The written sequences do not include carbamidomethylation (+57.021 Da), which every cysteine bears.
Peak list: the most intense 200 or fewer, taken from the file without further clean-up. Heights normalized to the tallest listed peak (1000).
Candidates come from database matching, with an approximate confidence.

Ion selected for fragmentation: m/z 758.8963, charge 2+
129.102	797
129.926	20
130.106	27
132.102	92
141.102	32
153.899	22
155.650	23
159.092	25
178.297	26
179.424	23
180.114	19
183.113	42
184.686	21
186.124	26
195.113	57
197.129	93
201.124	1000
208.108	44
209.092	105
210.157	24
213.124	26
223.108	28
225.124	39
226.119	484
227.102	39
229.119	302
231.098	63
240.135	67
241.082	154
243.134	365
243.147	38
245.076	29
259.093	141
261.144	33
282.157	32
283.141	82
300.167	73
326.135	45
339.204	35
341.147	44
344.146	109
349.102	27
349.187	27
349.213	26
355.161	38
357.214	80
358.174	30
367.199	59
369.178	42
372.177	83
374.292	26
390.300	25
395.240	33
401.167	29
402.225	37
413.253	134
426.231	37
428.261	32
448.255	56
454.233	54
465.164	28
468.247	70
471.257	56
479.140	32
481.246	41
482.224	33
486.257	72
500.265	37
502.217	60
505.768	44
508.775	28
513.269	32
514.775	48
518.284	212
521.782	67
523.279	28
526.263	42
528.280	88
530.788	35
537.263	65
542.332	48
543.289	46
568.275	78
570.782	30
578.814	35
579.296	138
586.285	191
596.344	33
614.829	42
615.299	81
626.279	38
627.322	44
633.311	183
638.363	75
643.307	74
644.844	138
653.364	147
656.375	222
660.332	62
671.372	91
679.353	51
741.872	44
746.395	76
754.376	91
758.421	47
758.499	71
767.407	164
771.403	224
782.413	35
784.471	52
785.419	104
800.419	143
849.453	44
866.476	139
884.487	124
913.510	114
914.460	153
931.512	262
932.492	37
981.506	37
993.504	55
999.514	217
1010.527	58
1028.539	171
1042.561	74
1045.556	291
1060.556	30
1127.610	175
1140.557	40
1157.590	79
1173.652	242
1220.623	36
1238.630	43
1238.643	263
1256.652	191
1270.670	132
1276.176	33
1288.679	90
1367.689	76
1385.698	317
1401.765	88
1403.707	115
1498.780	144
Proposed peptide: DLDKNGKIDKEEL (99%)
Monoisotopic mass: 1515.7781 Da
Share of listed intensity explained: 54%
Identified fragments: y1 at 132.102, internal GK at 186.124, a2 at 201.124, b2 at 229.119, internal EE-CO at 231.098, internal EE-H2O at 241.082, y2-H2O at 243.134, internal KN at 243.147, internal EE at 259.093, y2 at 261.144, internal KNG at 300.167, b3-H2O at 326.135, b3 at 344.146, internal LDK at 357.214, internal DKN at 358.174, y3-H2O at 372.177, internal NGKI at 413.253, internal KNGK at 428.261, b4-H2O at 454.233, internal LDKN at 471.257, internal IDKE at 486.257, b9 2+ at 500.265, internal DKEE at 502.217, y4 at 518.284, y9 2+ at 523.279, b5-H2O at 568.275, y10-NH3 2+ at 578.814, b5 at 586.285, y5-H2O at 615.299, b6-NH3 at 626.279, y5 at 633.311, b6 at 643.307, y11 2+ at 644.844, y6 at 746.395, b7-NH3 at 754.376, b7 at 771.403, b8-H2O at 866.476, b8 at 884.487, y8-H2O at 913.510, y8 at 931.512, b9-H2O at 981.506, b9 at 999.514, y9 at 1045.556, b10 at 1127.610, y10 at 1173.652, b11-H2O at 1238.643, b11 at 1256.652, y11-H2O at 1270.670, y11 at 1288.679, b12-H2O at 1367.689, b12 at 1385.698, y12 at 1401.765

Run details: Sample from Caenorhabditis elegans. Recorded for this sample: strain: syp-4::ha(ie29); gfp::cosa-1(meIs8); genotype: HA-tagged SYP-4, GFP-tagged COSA-1; material: meiotic nuclei from germline; time: young adult (48 hours after L1); medium: peptone-enriched nematode growth medium with E. coli OP50; treatment: bait: anti-HA antibody (SYP-4::HA); extract: anti-HA immunoprecipitation, in-gel digestion. For digestion, chymotrypsin was used.